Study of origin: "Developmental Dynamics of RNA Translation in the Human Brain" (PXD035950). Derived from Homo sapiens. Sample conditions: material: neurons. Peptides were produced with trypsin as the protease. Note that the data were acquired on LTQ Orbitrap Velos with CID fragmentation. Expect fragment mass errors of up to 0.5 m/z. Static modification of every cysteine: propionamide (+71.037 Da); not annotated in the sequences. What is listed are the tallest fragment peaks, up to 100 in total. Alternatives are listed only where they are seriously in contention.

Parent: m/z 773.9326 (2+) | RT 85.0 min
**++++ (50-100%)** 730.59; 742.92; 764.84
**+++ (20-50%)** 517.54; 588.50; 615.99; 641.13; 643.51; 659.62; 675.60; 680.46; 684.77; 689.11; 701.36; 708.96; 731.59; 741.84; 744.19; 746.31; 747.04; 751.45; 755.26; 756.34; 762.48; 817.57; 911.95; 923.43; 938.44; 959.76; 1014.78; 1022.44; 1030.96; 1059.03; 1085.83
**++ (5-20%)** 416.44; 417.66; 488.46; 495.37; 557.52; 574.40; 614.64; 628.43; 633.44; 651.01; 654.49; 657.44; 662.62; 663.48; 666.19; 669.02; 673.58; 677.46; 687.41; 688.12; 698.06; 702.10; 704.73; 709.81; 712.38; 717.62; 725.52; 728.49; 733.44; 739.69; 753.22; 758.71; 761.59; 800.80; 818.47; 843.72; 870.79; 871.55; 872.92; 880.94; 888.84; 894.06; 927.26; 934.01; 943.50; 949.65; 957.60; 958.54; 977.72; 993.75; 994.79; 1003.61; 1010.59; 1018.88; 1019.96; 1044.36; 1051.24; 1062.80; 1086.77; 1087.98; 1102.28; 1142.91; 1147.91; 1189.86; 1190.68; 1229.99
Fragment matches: 730.59 -> y8; 764.84 -> p-H2O^2; 731.59 -> y8 isotope; 689.11 -> y15^2; 817.57 -> b9; 659.62 -> y7; 588.50 -> y6; 1014.78 -> y11; 959.76 -> b11; 1085.83 -> y12; 517.54 -> y5; 416.44 -> y4; 1086.77 -> y12 isotope; 1229.99 -> y14; 818.47 -> b9 isotope; 843.72 -> y9; 1142.91 -> y13
Best match: AVFSGAGNIAAATGLVK (prob. 99%)
Mods: none
Cleavages seen: 11 of 16
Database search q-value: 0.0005
Source protein: Beta-synuclein (SNCB, Q16143)
Protein positions: 69-85
Protein's organism: Homo sapiens
Precursor neutral mass: 1545.851 Da
Specificity: one end was not made by the enzyme